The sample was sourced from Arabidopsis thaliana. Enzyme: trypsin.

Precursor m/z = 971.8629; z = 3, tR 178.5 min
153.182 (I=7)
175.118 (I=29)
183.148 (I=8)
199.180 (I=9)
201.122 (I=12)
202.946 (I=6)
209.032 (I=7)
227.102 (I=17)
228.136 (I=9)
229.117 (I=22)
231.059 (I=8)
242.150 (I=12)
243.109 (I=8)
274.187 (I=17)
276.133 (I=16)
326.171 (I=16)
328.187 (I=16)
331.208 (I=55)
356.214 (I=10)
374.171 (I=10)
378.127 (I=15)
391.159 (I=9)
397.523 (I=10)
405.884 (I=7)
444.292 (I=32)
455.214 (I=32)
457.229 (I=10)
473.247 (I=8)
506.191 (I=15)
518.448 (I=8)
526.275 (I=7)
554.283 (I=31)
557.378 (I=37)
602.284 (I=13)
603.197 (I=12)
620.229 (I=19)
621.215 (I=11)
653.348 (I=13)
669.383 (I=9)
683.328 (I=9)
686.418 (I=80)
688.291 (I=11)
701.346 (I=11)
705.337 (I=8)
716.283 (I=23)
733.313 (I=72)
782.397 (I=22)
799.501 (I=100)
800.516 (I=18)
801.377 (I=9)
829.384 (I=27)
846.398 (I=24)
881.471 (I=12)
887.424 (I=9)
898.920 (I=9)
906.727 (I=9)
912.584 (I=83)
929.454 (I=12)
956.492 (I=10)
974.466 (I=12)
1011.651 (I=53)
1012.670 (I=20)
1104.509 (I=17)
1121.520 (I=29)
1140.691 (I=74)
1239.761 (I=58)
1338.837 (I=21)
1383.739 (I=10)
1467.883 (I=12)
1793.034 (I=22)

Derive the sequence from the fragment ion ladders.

Given a precursor m/z of 971.8629 and a charge of 3+, the neutral mass equals 2912.567 Da.

In the y series, reading runs from the C-terminus and begins at water plus a proton (19.018):
y1 175.118: +156.100 = R
y2 274.187: +99.069 = V
y3 331.208: +57.021 = G
y4 444.292: +113.084 = L/I
y5 557.378: +113.086 = L/I
y6 686.418: +129.040 = E
y7 799.501: +113.083 = L/I
y8 912.584: +113.083 = L/I
y9 1011.651: +99.067 = V
y10 1140.691: +129.040 = E
y11 1239.761: +99.070 = V
y12 1338.837: +99.076 = V
y13 1467.883: +129.046 = E
y 1793.034: +325.151 = residues not identified by this step
From the last y ion to the whole peptide (MH+): 1120.54 = residues not identified by this step

We read the b series from the N-terminus, starting from a proton (1.007):
b2 231.059: +230.052 = perhaps D + D
b3 378.127: +147.068 = F
b4 506.191: +128.064 = Q
b5 620.229: +114.038 = N
b6 733.313: +113.084 = L/I
b7 846.398: +113.085 = L/I
b8 974.466: +128.068 = Q
b9 1121.520: +147.054 = F

That gives <gap 230.052>FQNLLQF<gap 325.151>EVVEVLLELLGVR; these steps do not settle the rest. L is written for L/I.

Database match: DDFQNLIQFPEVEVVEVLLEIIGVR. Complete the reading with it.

Gap 230.052 -> DD (230.054)
Gap 325.151 -> PEV (325.164)
The whole peptide comes to 2912.554 Da, against 2912.567 measured.

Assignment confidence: 99%
Fragment assignments:
  799.501 y7
  912.584 y8
  686.418 y6
  1140.691 y10
  733.313 b6
  1239.761 y11
  331.208 y3
  1011.651 y9
  557.378 y5
  455.214 int(PEVE)
  444.292 y4
  554.283 int(PEVEV)
  1121.520 b9
  175.118 y1
  846.398 b7
  716.283 b6-NH3
  1793.034 y16
  229.117 int(EV)
  1338.837 y12
  620.229 b5
  1104.509 b9-NH3
  274.187 y2
  227.102 int(PE)
  328.187 int(VEV)
  276.133 int(FQ)
  326.171 int(PEV)
  506.191 b4
  378.127 b3
  653.348 int(PEVEVV)
  1467.883 y13
  201.122 int(EV-CO)
  974.466 b8
  242.150 int(IQ)
  603.197 b5-NH3
  374.171 int(FPE)
  457.229 int(EVEV)
  228.136 int(NL)
  391.159 int(DFQ)
  669.383 y6-NH3
  243.109 int(QN)
  231.059 b2